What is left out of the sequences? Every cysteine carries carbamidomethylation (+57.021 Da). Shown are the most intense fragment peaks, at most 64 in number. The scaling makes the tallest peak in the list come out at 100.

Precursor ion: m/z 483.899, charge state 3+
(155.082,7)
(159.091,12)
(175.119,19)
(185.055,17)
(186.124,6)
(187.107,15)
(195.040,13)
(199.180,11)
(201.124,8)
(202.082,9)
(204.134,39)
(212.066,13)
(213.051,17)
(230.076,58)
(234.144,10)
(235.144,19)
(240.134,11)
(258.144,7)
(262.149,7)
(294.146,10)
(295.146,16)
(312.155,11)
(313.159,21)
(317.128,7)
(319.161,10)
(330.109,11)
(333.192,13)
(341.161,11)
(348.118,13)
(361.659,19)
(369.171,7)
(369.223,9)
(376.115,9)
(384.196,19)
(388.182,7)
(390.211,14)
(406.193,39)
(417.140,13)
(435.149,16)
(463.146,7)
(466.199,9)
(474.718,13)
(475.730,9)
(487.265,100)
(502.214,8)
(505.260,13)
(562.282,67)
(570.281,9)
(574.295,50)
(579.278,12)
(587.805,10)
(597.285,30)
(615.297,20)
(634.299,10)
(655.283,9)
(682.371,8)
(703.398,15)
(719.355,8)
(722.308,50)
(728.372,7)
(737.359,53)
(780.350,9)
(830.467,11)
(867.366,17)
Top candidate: EKEDLLCGVSDGK (confidence 0.99)
Molecular formula: C59H100N16O24S; Theoretical neutral mass: 1448.6817 Da; Explained intensity: 32%; Cleavages seen: 9 of 12; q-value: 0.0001; Stretches of unproven order: E1-K2, E3-D4, G12-K13
Peaks accounted for: y2-H2O at 186.124; y2-NH3 at 187.107; y2 at 204.134; b2-H2O at 240.134; b2 at 258.144; internal-CGV at 317.128; y3 at 319.161; y7^2 at 361.659; b3-H2O at 369.171; y4-H2O at 388.182; y4 at 406.193; b4 at 502.214; y5 at 505.260; y6 at 562.282; b5-H2O at 597.285; b5 at 615.297; y7 at 722.308; b6 at 728.372
Probable co-eluting peptide: DNYSPGWK/2 at m/z 483.72, with b2 at 230.076; y2 at 333.192; y3 at 390.211; y4 at 487.265; y5 at 574.295; y6 at 737.359

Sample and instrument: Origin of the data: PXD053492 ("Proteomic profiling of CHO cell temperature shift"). Species sampled: Cricetulus griseus. Recorded for this sample: strain: CHO-K1 (monoclonal antibody producing); material: cells; medium: SFM-II; treatment: temperature shift to 31 °C. Digestion of the proteins employed trypsin. Data were collected with HCD fragmentation on Orbitrap Eclipse.